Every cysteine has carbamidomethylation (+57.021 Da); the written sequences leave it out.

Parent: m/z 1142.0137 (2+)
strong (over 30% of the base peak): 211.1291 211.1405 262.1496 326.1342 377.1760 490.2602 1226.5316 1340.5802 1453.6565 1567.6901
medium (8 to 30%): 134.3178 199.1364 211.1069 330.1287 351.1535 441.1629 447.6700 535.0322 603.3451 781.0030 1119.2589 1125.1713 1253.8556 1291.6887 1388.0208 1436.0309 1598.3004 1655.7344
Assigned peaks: {"y2 +SR": 262.15, "y3 +D": 377.18, "y4 +L": 490.26, "y5 +I": 603.35, "y10": 1226.53, "y11 +N": 1340.58, "y12 +L": 1453.66, "y13 +N": 1567.69, "b2-H2O": 211.11, "b3-H2O": 326.13, "int. DVD": 330.13}
Candidates:
- EVDVDASNLNSNDCFILDSR (90%)
Modified residues: only the fixed ones | Calculated mass: 2282.0121 Da | Source protein: Adseverin-like (LOC116296709, A0A6P8I6H3) | Neutral mass: 2282.013 Da

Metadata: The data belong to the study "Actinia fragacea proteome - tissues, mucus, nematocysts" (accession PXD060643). The biological source of the sample is Actinia fragacea. Experimental condition: extract: SDT buffer protein extract, trypsin digest. Enzymatic digestion was performed using trypsin. These spectra were measured on Q Exactive HF.